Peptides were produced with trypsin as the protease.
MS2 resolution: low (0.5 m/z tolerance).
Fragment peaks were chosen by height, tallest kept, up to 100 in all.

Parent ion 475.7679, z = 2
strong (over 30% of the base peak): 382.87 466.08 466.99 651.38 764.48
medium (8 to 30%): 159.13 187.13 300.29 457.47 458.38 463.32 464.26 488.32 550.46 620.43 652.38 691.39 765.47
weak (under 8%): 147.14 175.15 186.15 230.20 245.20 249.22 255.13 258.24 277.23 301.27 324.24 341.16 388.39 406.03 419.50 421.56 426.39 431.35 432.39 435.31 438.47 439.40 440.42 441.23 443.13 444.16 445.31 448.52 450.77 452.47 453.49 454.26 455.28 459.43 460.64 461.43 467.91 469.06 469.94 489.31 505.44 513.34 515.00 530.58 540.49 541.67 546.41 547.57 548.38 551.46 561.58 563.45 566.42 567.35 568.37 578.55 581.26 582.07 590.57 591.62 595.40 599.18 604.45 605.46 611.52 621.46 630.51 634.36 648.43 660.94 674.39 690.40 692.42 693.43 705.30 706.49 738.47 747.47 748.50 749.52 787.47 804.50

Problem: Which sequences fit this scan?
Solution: SVIYGNAVK
Match confidence: 99%

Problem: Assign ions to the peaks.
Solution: 147.14 y_1+, 431.35 y_4+, 488.32 y_5+, 651.38 y_6+, 764.48 y_7+, 382.87 y_7++, 187.13 b_2+, 300.29 b_3+, 463.32 b_4+, 705.30 b_7+, 804.50 b_8+, 747.47 y_7-NH3+, 787.47 b_8-NH3+, 159.13 a_2+, 489.31 y_5+ 13C, 652.38 y_6+ 13C, 706.49 b_7+ 13C, 765.47 y_7+ 13C

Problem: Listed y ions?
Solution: y1, y4, y5, y6 and y7.

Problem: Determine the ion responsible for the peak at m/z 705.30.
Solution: Peak m/z 705.30 -> b_7+: the first 7 residues (SVIYGNA), charge 1+.